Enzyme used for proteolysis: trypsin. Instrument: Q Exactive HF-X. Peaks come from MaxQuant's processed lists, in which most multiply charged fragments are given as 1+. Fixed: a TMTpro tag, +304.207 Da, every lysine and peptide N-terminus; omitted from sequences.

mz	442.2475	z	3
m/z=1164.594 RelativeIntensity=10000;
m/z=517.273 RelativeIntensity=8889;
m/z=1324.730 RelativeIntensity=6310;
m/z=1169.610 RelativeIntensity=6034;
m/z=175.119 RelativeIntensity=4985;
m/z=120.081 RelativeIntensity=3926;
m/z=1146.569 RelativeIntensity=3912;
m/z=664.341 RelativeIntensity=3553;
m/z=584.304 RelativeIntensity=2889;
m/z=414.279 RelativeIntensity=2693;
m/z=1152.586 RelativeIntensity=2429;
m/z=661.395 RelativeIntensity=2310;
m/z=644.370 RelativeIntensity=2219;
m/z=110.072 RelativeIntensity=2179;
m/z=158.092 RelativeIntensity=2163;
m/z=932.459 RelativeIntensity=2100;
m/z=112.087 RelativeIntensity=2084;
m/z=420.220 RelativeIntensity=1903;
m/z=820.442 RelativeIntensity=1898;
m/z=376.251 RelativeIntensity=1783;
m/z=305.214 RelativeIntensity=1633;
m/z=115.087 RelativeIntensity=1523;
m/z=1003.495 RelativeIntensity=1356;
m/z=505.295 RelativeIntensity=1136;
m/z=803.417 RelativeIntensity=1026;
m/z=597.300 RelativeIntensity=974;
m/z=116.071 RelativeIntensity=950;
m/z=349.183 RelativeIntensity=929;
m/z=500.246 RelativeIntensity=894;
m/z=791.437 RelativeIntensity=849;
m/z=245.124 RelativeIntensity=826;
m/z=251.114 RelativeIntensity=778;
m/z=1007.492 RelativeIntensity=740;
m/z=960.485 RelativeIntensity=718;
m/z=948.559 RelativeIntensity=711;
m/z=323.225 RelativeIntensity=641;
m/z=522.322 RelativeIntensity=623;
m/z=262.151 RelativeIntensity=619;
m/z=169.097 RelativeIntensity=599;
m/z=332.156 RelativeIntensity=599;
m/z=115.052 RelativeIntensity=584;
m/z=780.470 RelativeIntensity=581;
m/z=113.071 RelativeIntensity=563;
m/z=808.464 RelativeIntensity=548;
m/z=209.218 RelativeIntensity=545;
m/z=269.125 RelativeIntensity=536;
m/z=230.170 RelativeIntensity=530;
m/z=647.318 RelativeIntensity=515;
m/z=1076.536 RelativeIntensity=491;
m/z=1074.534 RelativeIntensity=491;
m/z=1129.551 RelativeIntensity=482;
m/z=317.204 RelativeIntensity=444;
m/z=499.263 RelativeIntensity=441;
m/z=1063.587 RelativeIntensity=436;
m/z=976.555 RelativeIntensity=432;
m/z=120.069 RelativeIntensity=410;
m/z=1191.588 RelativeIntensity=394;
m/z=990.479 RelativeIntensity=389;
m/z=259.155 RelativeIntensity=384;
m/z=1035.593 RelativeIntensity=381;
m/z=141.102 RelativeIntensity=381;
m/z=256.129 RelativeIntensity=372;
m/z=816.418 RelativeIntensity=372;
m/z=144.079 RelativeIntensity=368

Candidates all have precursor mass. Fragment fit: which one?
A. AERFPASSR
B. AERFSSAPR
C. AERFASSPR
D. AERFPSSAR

Selected: A, AERFPASSR. How many b and y ions match? 13 for A, 8 for B, 8 for C and 9 for D.

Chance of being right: 0.99
Labelled peaks: 517.273: y5, 1324.730: p, 175.119: y1, 120.081: F immonium, 664.341: y6, 661.395: b3, 644.370: b3-17, 158.092: y1-17, 932.459: y8-17, 112.087: R-17 immonium, 420.220: y4, 820.442: y7, 376.251: b1, 305.214: cleaved tag, 505.295: b2, 803.417: y7-17, 349.183: y3, 500.246: y5-17, 791.437: b4-17, 245.124: y2-17, 948.559: a6, 262.151: y2, 169.097: internal PA, 332.156: y3-17, 780.470: a4, 808.464: b4, 647.318: y6-17, 499.263: y5-18, 1063.587: b7, 976.555: b6, 1035.593: a7, 141.102: internal PA-28, 256.129: internal PAS